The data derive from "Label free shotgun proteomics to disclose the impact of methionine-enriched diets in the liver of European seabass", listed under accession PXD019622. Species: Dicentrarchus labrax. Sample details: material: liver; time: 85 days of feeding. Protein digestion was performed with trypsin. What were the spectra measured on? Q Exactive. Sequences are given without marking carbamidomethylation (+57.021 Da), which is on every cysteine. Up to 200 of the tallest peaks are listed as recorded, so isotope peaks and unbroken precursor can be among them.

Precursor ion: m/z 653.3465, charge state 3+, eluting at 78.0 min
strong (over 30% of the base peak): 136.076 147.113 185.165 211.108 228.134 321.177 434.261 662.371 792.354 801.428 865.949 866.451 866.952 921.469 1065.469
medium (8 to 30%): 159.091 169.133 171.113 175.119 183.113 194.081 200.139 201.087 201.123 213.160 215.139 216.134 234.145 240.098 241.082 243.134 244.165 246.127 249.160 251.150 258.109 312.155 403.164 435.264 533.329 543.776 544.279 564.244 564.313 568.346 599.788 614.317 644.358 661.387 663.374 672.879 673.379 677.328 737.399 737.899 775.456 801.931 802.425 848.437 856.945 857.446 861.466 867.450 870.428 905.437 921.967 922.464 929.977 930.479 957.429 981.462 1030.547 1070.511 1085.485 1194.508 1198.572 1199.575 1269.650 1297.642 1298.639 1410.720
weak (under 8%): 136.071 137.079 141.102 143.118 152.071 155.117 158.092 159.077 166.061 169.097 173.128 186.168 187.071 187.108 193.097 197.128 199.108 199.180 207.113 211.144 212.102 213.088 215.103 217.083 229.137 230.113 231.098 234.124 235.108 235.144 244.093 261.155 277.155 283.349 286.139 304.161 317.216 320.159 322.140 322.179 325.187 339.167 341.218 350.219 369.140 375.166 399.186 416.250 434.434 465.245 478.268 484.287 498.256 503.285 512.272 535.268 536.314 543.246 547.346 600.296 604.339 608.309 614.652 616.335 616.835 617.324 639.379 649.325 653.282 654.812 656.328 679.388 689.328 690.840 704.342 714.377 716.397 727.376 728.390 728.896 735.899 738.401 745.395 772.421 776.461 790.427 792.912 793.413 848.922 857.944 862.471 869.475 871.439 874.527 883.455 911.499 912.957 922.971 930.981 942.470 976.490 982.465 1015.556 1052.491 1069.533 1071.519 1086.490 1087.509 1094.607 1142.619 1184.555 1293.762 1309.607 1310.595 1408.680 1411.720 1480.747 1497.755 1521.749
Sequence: VQEQELRVDAEQVLSSK
ID confidence: 0.99
Close rivals: none found
Mods: none | Theoretical neutral mass: 1957.0116 Da | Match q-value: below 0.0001 | Taxon: Dicentrarchus labrax
Assigned peaks:
m/z 147.113: y1
m/z 159.077: int DA-CO
m/z 173.128: int LS-CO
m/z 183.113: int LS-H2O
m/z 185.165: int VL-CO
m/z 186.168: int VL-CO 13C
m/z 187.071: int DA
m/z 187.108: int VD-CO
m/z 200.139: a2
m/z 201.087: int AE
m/z 201.123: int LS
m/z 211.108: b2-NH3
m/z 213.160: int VL
m/z 215.103: int VD
m/z 216.134: y2-H2O
m/z 228.134: b2
m/z 229.137: b2 13C
m/z 230.113: int QE-CO
m/z 234.145: y2
m/z 240.098: int QE-H2O
m/z 258.109: int QE
m/z 286.139: int VDA
m/z 321.177: y3
m/z 322.179: y3 13C
m/z 339.167: b3-H2O
m/z 341.218: int QVL
m/z 416.250: y4-H2O
m/z 434.261: y4
m/z 435.264: y4 13C
m/z 484.287: int LRVD
m/z 533.329: y5
m/z 616.335: y11²⁺
m/z 616.835: y11²⁺ 13C
m/z 644.358: y6-NH3
m/z 649.325: b11²⁺
m/z 661.387: y6
m/z 672.879: y12²⁺
m/z 673.379: y12²⁺ 13C
m/z 704.342: b12-H2O²⁺
m/z 728.390: y13-H2O²⁺
m/z 728.896: y13-H2O²⁺ 13C
m/z 737.399: y13²⁺
m/z 737.899: y13²⁺ 13C
m/z 738.401: y13²⁺ 13C2
m/z 772.421: y7-H2O
m/z 790.427: y7
m/z 792.912: y14-NH3²⁺
m/z 793.413: y14-NH3²⁺ 13C
m/z 801.428: y14²⁺
m/z 801.931: y14²⁺ 13C
m/z 856.945: y15-H2O²⁺
m/z 857.446: y15-H2O²⁺ 13C
m/z 857.944: y15-H2O²⁺ 13C2
m/z 861.466: y8
m/z 862.471: y8 13C
m/z 865.949: y15²⁺
m/z 866.451: y15²⁺ 13C
m/z 866.952: y15²⁺ 13C2
m/z 867.450: y15²⁺ 13C3
m/z 883.455: b7
m/z 921.469: y16-NH3²⁺
m/z 921.967: y16-NH3²⁺ 13C
m/z 922.464: y16-NH3²⁺ 13C2
m/z 922.971: y16-NH3²⁺ 13C3
m/z 929.977: y16²⁺
m/z 930.479: y16²⁺ 13C
m/z 930.981: y16²⁺ 13C2
m/z 976.490: y9
m/z 1269.650: a11
m/z 1297.642: b11
m/z 1298.639: b11 13C
m/z 1408.680: b12-NH3
Another precursor seems to contribute: IECIDIMEER/2 at m/z 654.30, with y1 175.119, b2 243.134, y2 304.161, b3 403.164, y4 564.244, y5 677.328, y6 792.354, y7 905.437, y8 1065.469, y9 1194.508